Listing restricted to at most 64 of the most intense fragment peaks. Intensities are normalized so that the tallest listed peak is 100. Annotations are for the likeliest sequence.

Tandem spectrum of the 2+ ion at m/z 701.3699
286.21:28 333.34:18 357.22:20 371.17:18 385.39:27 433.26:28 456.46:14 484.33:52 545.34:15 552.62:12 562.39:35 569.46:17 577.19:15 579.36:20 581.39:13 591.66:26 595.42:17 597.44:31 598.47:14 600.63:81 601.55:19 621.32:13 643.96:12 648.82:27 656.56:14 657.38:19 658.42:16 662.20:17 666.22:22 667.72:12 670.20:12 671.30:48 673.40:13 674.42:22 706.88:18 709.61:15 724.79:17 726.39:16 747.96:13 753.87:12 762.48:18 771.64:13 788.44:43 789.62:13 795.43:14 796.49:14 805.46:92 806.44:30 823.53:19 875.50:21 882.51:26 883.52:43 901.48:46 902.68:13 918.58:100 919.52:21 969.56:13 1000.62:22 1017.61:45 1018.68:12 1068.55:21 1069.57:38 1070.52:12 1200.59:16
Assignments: 433.26 is y(3)+ | 562.39 is y(4)+ | 805.46 is y(6)+ | 918.58 is y(7)+ | 1017.61 is y(8)+ | 286.21 is b(3)+ | 385.39 is b(4)+ | 484.33 is b(5)+ | 597.44 is b(6)+ | 969.56 is b(9)+ | 545.34 is y(4)-NH3+ | 674.42 is y(5)-NH3+ | 788.44 is y(6)-NH3+ | 901.48 is y(7)-NH3+ | 1000.62 is y(8)-NH3+ | 579.36 is b(6)-H2O+ | 823.53 is b(8)-NH3+ | 357.22 is a(4)+ | 569.46 is a(6)+ | 598.47 is b(6)+ M+1 | 789.62 is y(6)-NH3+ M+1 | 806.44 is y(6)+ M+1 | 919.52 is y(7)+ M+1 | 1018.68 is y(8)+ M+1
Rank 1: GIDVVLNEESK(+43.01)R (90%)
PTMs: carbamylation on K11
Formula: C58H100N18O22
Theoretical neutral mass: 1400.7260 Da
Order taken from the database: G1-D3, N7-E8, S10-R12

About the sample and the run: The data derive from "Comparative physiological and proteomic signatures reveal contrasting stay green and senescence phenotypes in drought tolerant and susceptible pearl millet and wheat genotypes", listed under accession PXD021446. The study covers Triticum aestivum and [Pennisetum] glaucum subsp. monodii. Comparative physiological and proteomic study of drought stress responses in drought-tolerant and susceptible genotypes of pearl millet (843-22B, ICTP8203) and wheat (White Fife, TRI 5630). Roots, leaves and seeds were collected from well-watered control and drought-stressed plants with four biological replicates per condition to define stay-green and senescence proteome signatures. Recorded for this sample: extract: total protein, SDS-PAGE pre-fractionated, in-gel tryptic digest. Digestion was done with trypsin. Precursors were fragmented using CID; instrument: LTQ Orbitrap Elite. MS2 resolution: low (0.5 m/z tolerance).